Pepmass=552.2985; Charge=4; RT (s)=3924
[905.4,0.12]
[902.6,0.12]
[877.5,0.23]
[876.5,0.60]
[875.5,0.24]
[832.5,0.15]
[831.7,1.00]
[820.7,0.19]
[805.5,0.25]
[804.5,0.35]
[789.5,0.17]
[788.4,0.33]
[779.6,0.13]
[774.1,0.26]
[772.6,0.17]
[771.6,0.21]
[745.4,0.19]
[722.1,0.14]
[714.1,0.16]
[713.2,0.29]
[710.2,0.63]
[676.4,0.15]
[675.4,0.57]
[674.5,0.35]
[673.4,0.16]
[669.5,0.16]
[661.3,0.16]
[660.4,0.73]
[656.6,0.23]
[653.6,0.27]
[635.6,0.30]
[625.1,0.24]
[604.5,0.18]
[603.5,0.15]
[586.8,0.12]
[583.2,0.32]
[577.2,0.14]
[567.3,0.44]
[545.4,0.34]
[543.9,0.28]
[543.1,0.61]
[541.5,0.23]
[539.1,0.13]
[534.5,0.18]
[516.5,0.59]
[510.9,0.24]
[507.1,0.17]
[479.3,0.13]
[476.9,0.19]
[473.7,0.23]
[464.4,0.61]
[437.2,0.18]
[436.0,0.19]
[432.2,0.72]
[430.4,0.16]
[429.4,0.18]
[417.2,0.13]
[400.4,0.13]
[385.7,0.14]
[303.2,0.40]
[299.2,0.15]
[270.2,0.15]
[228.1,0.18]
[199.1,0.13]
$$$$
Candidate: SLRPLPDKFH(cam)GLQDIEQR
Posterior probability: 0.50
Next best: SLRPLPDK(cam)FHGLQDIEQR (0.20); anything else (0.30)
Positional isomers that this scan does not fully resolve.
Measured neutral mass: 2205.165 Da
Peak labels under the best match: y2 (303.2), y3 (432.2), y4 (545.4), y5 (660.4), y6 (788.4), y9(2+) (577.2), y13(2+) (820.7), b5 (567.3), b10(2+) (625.1), b11(2+) (653.6), b12(2+) (710.2), b13(2+) (774.1), b13(3+) (516.5), b14(2+) (831.7), y5 13C (661.3), y6 13C (789.5)

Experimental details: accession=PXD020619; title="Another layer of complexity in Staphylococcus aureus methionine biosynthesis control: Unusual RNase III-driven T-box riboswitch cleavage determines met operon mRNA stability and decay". The specimen is from Staphylococcus aureus subsp. aureus str. Newman. The sample: strain: Newman; material: cells; medium: chemically defined medium without methionine; treatment: methionine addition after methionine deprivation; dose: 10 mM methionine; time: 240 min after methionine addition; method: Orbitrap Elite, label-free. Proteins were digested with trypsin. Fragment ions were generated by CID. Expect fragment mass errors of up to 0.5 m/z.